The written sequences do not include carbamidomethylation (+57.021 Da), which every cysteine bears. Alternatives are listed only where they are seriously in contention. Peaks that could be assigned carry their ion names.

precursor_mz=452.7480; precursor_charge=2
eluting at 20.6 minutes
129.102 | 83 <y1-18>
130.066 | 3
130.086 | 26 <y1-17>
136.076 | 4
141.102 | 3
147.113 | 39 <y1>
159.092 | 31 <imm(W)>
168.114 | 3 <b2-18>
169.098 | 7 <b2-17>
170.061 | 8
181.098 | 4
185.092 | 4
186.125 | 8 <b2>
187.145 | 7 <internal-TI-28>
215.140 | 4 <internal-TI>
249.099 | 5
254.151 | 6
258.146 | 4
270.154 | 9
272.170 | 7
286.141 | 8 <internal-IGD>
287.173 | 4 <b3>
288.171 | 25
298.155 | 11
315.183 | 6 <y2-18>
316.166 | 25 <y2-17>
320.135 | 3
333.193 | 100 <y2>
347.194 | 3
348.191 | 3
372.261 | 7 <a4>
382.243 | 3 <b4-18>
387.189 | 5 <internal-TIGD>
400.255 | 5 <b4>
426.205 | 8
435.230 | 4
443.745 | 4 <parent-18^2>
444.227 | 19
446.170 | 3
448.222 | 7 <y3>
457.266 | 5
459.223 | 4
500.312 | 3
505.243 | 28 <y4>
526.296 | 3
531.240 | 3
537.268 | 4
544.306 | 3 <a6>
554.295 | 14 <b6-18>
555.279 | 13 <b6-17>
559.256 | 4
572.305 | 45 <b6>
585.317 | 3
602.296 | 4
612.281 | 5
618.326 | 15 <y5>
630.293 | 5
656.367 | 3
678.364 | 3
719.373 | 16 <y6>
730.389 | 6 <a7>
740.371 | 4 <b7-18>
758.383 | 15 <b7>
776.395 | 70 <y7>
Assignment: KGTIGDWK
Conf.: 99%
PTMs: none
Calculated mass: 903.4814 Da
Precursor mass error: +0.0 ppm
Explained intensity: 77%
Neutral mass: 903.481 Da

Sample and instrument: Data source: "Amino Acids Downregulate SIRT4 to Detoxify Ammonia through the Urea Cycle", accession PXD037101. The sample derives from Mus musculus. The study asks how amino acids regulate ammonia removal and shows that SIRT4 removes lysine carbamylation from ornithine transcarbamylase (OTC K307) to inactivate it. These two runs are carbamyl-lysine-enriched peptide analyses of mouse liver, used to screen for carbamylated proteins. Experimental condition: material: liver; extract: carbamyl-lysine peptide immunoenrichment. Digested with trypsin. Instrument: Orbitrap Fusion Lumos, HCD.